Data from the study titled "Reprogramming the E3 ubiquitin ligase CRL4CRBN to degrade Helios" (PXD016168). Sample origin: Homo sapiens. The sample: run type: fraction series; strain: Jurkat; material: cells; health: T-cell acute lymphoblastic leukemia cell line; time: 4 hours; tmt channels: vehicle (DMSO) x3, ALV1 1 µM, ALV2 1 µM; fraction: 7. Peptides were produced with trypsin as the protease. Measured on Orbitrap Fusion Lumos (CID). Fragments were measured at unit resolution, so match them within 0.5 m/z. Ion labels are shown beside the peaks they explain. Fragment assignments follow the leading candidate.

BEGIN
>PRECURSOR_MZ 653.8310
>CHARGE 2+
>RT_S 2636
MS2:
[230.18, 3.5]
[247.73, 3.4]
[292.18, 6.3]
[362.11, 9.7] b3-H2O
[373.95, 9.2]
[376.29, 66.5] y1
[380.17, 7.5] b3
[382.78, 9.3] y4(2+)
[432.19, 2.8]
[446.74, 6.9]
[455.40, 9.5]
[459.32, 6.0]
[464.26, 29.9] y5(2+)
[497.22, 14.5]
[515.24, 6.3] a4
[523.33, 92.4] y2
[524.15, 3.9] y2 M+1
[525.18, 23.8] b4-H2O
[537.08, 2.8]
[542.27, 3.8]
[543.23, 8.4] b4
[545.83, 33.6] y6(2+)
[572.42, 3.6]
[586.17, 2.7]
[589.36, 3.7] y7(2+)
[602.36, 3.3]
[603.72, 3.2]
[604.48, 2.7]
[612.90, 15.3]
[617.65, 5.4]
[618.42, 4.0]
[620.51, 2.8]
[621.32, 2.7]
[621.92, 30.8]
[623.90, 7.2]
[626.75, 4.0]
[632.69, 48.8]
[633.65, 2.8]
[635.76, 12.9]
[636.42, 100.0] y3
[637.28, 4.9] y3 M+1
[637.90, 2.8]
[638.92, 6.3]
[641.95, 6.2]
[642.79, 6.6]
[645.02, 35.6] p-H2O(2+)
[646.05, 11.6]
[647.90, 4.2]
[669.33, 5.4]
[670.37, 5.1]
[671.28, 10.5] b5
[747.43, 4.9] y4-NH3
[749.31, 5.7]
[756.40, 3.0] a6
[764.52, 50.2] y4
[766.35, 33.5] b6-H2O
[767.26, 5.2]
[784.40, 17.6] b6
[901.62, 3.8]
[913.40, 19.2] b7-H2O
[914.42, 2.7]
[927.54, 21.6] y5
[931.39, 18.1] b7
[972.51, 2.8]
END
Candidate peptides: {"ESYYQLM[+15.9949]K[+229.1629]": "99%"}
Chemical formula: C56[13C]4H92N11[15N]O18S; Precursor error: -0.3 ppm; Matched intensity: 68%; Backbone bonds with an ion: 7 of 7; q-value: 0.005; Source protein: Spermidine synthase (SRM, P19623); Position in protein: 187-194; Organism: Homo sapiens; Precursor neutral mass: 1305.647 Da; Stretches of unproven order: none